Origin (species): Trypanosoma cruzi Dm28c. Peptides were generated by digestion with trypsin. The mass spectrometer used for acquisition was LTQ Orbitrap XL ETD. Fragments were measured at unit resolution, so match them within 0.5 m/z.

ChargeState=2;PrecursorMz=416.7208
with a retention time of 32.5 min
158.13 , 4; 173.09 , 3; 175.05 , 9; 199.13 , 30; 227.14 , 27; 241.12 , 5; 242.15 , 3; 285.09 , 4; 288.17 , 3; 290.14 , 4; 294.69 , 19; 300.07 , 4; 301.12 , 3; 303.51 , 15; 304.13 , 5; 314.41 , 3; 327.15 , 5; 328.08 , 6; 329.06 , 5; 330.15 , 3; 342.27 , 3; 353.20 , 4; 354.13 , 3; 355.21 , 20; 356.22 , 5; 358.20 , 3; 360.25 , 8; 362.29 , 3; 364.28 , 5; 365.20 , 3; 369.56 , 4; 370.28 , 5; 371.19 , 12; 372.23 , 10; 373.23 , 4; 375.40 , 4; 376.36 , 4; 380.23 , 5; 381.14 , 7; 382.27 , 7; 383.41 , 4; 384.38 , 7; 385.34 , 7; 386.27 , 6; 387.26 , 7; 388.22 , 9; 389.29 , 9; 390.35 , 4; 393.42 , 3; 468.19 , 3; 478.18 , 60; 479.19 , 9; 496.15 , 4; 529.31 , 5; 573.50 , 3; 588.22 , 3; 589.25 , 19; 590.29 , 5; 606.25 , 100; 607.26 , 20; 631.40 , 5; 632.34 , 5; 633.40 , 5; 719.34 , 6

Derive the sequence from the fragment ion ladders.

The precursor at m/z 416.7208 with charge 2+ has a neutral mass of 831.427 Da.

y ladder from the C-terminus, baseline water + proton = 19.018:
y1 175.05: +156.03 = R
y2 290.14: +115.09 = D
y4 478.18: +188.04 = a gap consistent with G + M, or S + T
y5 606.25: +128.07 = K/Q
y6 719.34: +113.09 = L/I
Going from the last y ion to the whole peptide (MH+): 113.09 = L/I

b-ion ladder, read starting at the N-terminus, from a single proton (1.007):
b2 227.14: +226.13 = a gap consistent with E + P, or L/I + L/I
b3 355.21: +128.07 = K/Q

Result: LL(K/Q)[188.04 Da]DR, incomplete where a mass is shown. Each L may be isoleucine.

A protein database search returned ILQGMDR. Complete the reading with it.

188.04 Da is GM, whose residues add up to 188.062.
Total: 831.427 Da calculated, 831.427 Da from the precursor.

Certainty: very high, 98%
Marked peaks: y_1+ = 175.05; y_2+ = 290.14; y_4+ = 478.18; y_5+ = 606.25; y_5++ = 303.51; y_6+ = 719.34; y_6++ = 360.25; b_2+ = 227.14; b_3+ = 355.21; y_5-H2O+ = 588.22; y_5-NH3+ = 589.25; y_5-H2O++ = 294.69; a_2+ = 199.13; a_3+ = 327.15; b_3+ isotope = 356.22; y_4+ isotope = 479.19; y_5-NH3+ isotope = 590.29; y_5+ isotope = 607.26